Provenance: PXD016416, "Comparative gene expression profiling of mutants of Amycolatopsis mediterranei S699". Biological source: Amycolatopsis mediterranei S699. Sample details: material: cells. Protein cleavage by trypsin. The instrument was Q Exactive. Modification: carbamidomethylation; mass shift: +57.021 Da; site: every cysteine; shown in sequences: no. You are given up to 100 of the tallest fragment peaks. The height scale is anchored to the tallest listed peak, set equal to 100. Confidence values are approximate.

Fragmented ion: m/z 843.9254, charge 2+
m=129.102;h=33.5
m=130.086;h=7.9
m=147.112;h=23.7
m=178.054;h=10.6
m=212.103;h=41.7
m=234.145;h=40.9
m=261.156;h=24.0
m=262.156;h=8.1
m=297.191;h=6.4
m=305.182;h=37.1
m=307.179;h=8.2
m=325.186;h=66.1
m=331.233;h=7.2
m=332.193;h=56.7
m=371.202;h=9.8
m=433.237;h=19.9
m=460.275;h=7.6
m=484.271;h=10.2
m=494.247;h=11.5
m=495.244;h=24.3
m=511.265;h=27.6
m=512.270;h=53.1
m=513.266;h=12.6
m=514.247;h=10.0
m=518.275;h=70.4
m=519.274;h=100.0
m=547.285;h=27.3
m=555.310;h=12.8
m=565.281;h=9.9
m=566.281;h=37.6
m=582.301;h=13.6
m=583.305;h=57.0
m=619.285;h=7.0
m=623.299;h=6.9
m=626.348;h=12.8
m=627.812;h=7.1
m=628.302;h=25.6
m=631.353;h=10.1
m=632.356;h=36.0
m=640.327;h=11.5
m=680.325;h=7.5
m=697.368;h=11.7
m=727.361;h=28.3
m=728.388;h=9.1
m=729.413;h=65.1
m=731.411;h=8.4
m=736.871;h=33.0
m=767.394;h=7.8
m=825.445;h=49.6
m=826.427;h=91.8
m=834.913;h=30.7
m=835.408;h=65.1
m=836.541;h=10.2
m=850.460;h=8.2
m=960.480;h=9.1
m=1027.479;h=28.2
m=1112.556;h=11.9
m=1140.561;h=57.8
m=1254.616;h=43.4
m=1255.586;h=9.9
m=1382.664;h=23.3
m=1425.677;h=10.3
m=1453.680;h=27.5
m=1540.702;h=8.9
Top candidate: VDRQEVDNALNQASK
Match confidence: 99%
Other candidates: none
Modifications: none
Elemental formula: C68H115N23O27
Theoretical neutral mass: 1685.8333 Da
Intensity explained: 36%
Backbone bonds with an ion: 11 of 14
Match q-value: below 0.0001
Precursor neutral mass: 1685.836 Da
Peak assignments: 129.102 y1-H2O+ | 130.086 y1-NH3+ | 147.112 y1+ | 234.145 y2+ | 305.182 y3+ | 371.202 b3+ | 433.237 y4+ | 514.247 b9++ | 547.285 y5+ | 619.285 b11-NH3++ | 627.812 b11++ | 628.302 b5+ | 727.361 b6+ | 731.411 y7+ | 736.871 y13++ | 834.913 prec-H2O++ | 835.408 prec-NH3++ | 960.480 y9+ | 1027.479 b9+ | 1140.561 b10+ | 1254.616 b11+ | 1382.664 b12+ | 1453.680 b13+